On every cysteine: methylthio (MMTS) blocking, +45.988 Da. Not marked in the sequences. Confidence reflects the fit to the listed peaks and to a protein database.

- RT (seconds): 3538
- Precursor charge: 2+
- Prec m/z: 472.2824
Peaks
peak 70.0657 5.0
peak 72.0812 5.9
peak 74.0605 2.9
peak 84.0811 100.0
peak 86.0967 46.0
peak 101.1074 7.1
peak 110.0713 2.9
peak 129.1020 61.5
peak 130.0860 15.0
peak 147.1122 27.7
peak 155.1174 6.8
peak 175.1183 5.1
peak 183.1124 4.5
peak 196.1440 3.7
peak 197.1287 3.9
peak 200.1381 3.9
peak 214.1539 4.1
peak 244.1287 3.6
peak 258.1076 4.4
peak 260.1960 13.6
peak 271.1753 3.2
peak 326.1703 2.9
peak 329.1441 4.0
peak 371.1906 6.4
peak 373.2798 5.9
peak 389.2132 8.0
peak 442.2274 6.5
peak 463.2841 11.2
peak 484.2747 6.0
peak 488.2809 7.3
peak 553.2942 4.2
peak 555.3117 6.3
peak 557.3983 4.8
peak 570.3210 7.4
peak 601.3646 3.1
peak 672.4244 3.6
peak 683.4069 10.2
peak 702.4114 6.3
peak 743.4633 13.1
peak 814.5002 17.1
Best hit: QLTLVGGGAK 0.99
PTMs: none
Elemental formula: C41H74N12O13
Error: +0.4 ppm
Explained intensity: 65%
Backbone bonds with an ion: 5 of 9
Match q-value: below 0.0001
Taxon: Saccharomyces cerevisiae
Measured neutral mass: 942.550 Da
Order not fixed by the main ion series: Q1-L2, G6-A9
Peak labels: {"K-NH3 immonium": 84.08, "y1-H2O": 129.10, "L/I immonium": 86.10, "y1": 147.11, "y1-NH3": 130.09, "y5": 389.21, "y6": 488.28, "K immonium": 101.11, "y8": 702.41, "V immonium": 72.08, "a2": 214.15, "y2-H2O": 200.14, "y7": 601.36, "T immonium": 74.06, "b3-NH3": 326.17}

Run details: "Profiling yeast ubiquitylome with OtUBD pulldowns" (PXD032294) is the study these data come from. The biological material was derived from Saccharomyces cerevisiae. The sample: material: whole cell lysate, affinity pulldown eluate; medium: YPD; time: mid-exponential phase. Digestion: trypsin. The peptides were measured on Q Exactive.